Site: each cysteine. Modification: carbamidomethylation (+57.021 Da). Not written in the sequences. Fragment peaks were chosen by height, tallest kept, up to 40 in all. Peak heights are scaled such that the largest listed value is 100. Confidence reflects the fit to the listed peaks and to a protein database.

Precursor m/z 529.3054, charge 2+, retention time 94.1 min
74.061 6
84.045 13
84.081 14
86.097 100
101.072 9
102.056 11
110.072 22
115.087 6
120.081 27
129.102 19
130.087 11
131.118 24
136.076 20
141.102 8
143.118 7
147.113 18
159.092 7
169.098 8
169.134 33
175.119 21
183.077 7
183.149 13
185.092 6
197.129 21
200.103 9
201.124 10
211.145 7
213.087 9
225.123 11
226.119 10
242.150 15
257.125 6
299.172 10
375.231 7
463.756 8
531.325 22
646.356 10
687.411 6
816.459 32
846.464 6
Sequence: LQGLDGVSLR
Estimated probability: 99%
Next best: none
Elemental formula: C45H80N14O15; Calculated monoisotopic mass: 1056.5928 Da; Precursor error: +3.3 ppm; Bonds covered: 5 of 9; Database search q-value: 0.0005; Measured neutral mass: 1056.596 Da; Order not fixed by the main ion series: L1-Q2, G6-L9
Explained peaks: 86.10: Imm-L/I | 816.46: y8 | 531.33: y5 | 175.12: y1 | 242.15: b2 | 84.05: Imm-Q-NH3 | 225.12: b2-NH3 | 299.17: b3 | 646.36: y6 | 101.07: Imm-Q | 463.76: y9-H2O²⁺

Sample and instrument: The study's record names Caenorhabditis elegans and Homo sapiens. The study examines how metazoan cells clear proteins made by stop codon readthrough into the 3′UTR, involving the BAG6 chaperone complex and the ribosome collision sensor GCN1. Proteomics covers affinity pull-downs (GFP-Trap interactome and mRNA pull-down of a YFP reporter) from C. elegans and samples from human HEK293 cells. Protein cleavage by trypsin. Acquisition: HCD on Q Exactive HF.